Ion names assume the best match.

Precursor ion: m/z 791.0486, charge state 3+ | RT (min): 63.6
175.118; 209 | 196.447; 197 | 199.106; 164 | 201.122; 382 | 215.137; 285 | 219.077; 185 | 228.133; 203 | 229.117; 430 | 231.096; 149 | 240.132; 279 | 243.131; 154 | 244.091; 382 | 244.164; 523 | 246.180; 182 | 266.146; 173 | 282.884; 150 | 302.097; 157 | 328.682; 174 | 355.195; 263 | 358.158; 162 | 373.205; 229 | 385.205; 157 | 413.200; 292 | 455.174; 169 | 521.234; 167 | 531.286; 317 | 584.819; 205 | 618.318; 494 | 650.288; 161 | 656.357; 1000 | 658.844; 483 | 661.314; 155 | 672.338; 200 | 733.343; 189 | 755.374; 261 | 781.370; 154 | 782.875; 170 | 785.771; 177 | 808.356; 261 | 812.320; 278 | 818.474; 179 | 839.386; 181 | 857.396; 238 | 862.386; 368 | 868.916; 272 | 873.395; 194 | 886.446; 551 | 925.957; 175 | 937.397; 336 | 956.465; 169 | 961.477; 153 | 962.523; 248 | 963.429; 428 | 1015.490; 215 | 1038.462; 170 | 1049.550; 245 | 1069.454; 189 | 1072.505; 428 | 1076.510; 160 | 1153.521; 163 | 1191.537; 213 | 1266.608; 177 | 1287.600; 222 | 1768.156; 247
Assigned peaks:
244.16: y2 +PK
373.21: y3 +E
656.36: y6 +PSV
328.68: y6 2+
886.45: y8 +TE
1015.49: y9 +E
1072.51: y10 +G
1287.60: y12 +TN
857.40: b9
956.47: b10 +V
355.20: y3-H2O
839.39: b9-H2O
413.20: internal EPSV
Proposed peptide: SASNGPTEIVQTNGETEPSVEPK
Confidence in the match: 90%
Modifications: none | Chemical formula: C98H159N27O41 | Intensity explained: 28% | Bonds covered: 9 of 22 | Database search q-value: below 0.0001 | Taxon: Sparus aurata | Measured neutral mass: 2370.124 Da

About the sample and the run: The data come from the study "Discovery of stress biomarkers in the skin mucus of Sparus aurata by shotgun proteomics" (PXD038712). Organism: Sparus aurata. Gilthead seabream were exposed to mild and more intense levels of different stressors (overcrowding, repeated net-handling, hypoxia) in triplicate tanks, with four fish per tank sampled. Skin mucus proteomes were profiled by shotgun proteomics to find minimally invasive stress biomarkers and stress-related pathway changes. Sample details: material: skin mucus; treatment: hypoxia. Proteolysis: trypsin. Acquired on Q Exactive.